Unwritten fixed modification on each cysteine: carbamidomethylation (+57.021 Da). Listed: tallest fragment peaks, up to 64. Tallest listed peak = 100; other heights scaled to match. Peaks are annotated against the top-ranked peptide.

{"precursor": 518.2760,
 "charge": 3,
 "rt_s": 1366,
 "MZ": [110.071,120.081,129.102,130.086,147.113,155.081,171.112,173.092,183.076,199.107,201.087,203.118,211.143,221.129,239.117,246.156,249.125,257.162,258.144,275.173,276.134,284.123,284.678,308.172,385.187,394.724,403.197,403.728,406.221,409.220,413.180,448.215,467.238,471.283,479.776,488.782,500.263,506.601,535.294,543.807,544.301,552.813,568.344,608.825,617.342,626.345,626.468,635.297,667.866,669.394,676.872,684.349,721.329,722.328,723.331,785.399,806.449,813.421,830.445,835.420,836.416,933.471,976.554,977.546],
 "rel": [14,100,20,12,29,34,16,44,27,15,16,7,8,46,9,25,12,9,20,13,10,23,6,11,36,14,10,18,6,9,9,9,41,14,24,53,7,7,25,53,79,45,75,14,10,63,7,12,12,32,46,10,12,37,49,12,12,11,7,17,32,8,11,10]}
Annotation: y1 (147.11) | y2 (275.17) | y5 (568.34) | y5^2+ (284.68) | y6 (669.39) | y7 (806.45) | y7^2+ (403.73) | y9 (976.55) | y9^2+ (488.78) | y10^2+ (552.81) | y11^2+ (626.35) | y12^2+ (676.87) | b2 (201.09) | y1-H2O (129.10) | y1-NH3 (130.09) | y2-H2O (257.16) | y2-NH3 (258.14) | y7-H2O^2+ (394.72) | y9-H2O^2+ (479.78) | y10-H2O^2+ (543.81) | y10-NH3^2+ (544.30) | y11-H2O^2+ (617.34) | y12-H2O^2+ (667.87) | b2-H2O (183.08) | b3-H2O (284.12) | a2 (173.09) | int. GL (171.11) | int. TP (199.11) | int. TF-CO (221.13) | int. TF (249.13) | int. FQ (276.13) | int. GLH (308.17) | int. GLHT (409.22) | imm(H) (110.07) | imm(F) (120.08)
Best match: EATFQGLHTPPVQK [near certain]
Formula: C70H109N19O21
Calculated mass: 1551.8045 Da
Precursor error: +1.0 ppm
Backbone bonds with an ion: 9 of 13
Measured neutral mass: 1551.806 Da
Stretches of unproven order: E1-A2, G6-L7, P10-V12

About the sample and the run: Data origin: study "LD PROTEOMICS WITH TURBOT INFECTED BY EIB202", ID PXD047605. Sample: Scophthalmus maximus. Recorded for this sample: material: liver lipid droplets; time: 48 hours post-injection; treatment: PBS injection (control). Cleaved with trypsin. Fragmentation by HCD; spectra measured on Q Exactive HF.